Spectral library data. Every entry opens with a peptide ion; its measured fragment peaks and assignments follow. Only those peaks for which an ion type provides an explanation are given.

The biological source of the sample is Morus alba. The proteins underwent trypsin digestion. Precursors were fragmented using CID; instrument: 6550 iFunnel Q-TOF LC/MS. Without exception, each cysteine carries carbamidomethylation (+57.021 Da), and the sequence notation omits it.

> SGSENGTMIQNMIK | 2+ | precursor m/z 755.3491
60.045; 52 "a1"
74.059; 34 "imm(T)"
86.094; 57 "imm(L/I)"
129.100; 32 "y1-H2O"
130.085; 45 "y1-NH3"
147.112; 100 "y1"
214.083; 27 "b3-H2O"
260.198; 21 "y2"
343.121; 32 "b4-H2O"
361.132; 80 "b4"
458.149; 31 "b5-NH3"
505.275; 56 "y4"
615.234; 27 "b7-H2O"
633.338; 62 "y5"
639.810; 68 "y11^2"
674.318; 30 "y12-H2O^2"
746.347; 24 "p-H2O^2"
746.425; 31 "y6"
746.853; 63 "p-NH3^2"
877.455; 80 "y7"
978.493; 27 "y8"
1035.527; 25 "y9"
1149.580; 29 "y10"
1363.582; 20 "b13"
Conf.: 90%

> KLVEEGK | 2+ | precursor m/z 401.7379
72.079; 10 "imm(V)"
84.080; 44 "imm(K-NH3)"
129.101; 100 "y1-H2O"
187.106; 35 "y2-NH3"
204.132; 30 "y2"
281.143; 13 "y5^2"
393.221; 56 "p-NH3^2"
462.224; 10 "y4"
561.285; 25 "y5"
656.359; 12 "b6"
Conf.: 90%